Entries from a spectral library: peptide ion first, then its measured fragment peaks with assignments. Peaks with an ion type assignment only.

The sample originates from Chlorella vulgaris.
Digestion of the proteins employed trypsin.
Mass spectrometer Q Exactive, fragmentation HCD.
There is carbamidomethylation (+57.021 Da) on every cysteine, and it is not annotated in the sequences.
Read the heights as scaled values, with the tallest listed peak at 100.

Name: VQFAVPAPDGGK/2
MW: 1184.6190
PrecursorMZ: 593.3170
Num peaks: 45
101.071 3 imm(Q)
120.081 7 imm(F)
129.102 6 y1-H2O
130.086 2 y1-NH3
141.102 3 internal PA-CO
147.113 3 y1
169.097 6 internal PA
191.118 3 internal FA-CO
197.127 2 internal VP
200.139 5 a2
204.134 2 y2
211.108 21 b2-NH3
213.087 4 internal PD
219.113 13 internal FA
228.134 55 b2
248.139 3 internal QF-CO
261.156 18 y3
270.109 3 internal PDG
276.134 5 internal QF
318.181 7 internal FAV
321.166 2 y7++
327.131 3 internal PDGG
347.171 8 internal QFA
358.177 2 b3-NH3
375.203 17 b3
376.181 3 y4
381.177 7 internal PAPD
418.246 3 a4
428.227 4 b4-H2O
429.210 5 b4-NH3
438.198 2 internal PAPDG
446.240 11 b4
455.226 8 y5-H2O
473.235 69 y5
495.221 2 internal PAPDGG
526.262 2 y6-H2O
534.778 3 y11-H2O++
535.279 4 y11-H2O++ isotope
544.272 10 y6
623.314 6 y7-H2O
641.325 100 y7
740.394 15 y8
811.431 9 y9
958.499 24 y10
1069.528 2 y11-NH3
ID confidence: confident

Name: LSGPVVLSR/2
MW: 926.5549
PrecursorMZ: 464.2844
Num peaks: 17
158.092 23 y1-NH3
173.128 44 a2
175.119 72 y1
183.114 25 b2-H2O
201.123 39 b2
240.134 17 b3-H2O
242.113 13 internal SGP
254.149 14 internal GPV
258.145 29 b3
262.150 15 y2
335.716 32 y6++
375.235 42 y3
474.303 97 y4
573.371 36 y5
670.426 27 y6
727.446 87 y7
814.477 100 y8
ID confidence: confident

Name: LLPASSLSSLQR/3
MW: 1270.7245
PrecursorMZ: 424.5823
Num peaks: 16
101.071 25 imm(Q)
112.087 9 imm(R-NH3)
175.119 63 y1
199.180 100 a2
227.175 33 b2
238.118 18 internal PAS-H2O
256.129 17 internal PAS
286.150 10 y2-NH3
303.175 38 y2
343.161 19 internal PASS
416.261 35 y3
503.294 60 y4
572.314 9 y5-H2O
590.324 91 y5
877.467 46 y8
948.507 24 y9
ID confidence: confident